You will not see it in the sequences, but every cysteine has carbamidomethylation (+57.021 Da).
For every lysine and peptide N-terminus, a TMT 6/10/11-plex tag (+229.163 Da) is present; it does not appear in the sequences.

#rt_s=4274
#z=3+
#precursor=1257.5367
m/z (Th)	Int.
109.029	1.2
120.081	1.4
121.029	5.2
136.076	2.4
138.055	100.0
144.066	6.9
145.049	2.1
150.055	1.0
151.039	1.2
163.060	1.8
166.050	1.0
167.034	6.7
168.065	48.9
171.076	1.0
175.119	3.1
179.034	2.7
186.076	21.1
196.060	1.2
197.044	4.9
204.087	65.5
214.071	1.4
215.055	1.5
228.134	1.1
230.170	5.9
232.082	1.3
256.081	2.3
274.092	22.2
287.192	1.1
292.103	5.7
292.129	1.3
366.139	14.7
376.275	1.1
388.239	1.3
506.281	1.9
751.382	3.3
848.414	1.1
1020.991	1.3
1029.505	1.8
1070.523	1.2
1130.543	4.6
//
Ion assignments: no ion series assigned
Call: no reliable match

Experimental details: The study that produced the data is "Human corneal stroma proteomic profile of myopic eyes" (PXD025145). Sample organism: Homo sapiens. Sample conditions: run type: fraction series; material: corneal stroma tissue (surgical lenticule); clinical group: myopia; tmt channels: low myopia (3 pools) and high myopia (3 pools); fraction: fraction 5. The protease here was trypsin. The measurements used Q Exactive as the mass spectrometer and HCD for fragmentation.